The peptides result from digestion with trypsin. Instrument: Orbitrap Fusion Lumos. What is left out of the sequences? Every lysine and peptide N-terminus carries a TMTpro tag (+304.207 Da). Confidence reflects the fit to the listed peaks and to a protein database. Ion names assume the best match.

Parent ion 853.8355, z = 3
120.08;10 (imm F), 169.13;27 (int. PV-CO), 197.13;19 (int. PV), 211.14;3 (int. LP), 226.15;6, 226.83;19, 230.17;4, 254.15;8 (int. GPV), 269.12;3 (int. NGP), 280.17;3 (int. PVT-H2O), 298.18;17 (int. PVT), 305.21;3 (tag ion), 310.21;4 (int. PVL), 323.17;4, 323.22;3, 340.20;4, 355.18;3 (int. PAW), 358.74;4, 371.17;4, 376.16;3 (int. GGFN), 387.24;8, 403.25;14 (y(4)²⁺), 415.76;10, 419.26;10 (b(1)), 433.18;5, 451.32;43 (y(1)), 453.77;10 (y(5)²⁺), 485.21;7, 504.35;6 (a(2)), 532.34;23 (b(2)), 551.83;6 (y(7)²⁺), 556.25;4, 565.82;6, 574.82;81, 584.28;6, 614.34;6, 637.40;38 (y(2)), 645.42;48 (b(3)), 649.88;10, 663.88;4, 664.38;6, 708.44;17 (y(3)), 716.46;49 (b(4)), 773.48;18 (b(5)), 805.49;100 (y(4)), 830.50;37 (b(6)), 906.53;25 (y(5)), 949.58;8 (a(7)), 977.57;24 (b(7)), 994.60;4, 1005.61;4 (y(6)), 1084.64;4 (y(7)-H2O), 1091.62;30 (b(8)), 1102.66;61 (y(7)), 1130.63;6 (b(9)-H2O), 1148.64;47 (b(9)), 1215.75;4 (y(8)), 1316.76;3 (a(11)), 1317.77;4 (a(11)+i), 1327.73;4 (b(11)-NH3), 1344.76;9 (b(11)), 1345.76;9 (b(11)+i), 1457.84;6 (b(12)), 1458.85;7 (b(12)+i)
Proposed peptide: NLLAGGFNGPVLPVTPAWK - very strong, 99%
Modifications: only the fixed ones | Chemical formula: C109[13C]14H193N25[15N]4O29 | Calculated mass: 2558.4870 Da | Matched intensity: 79% | Bonds covered: 17 of 18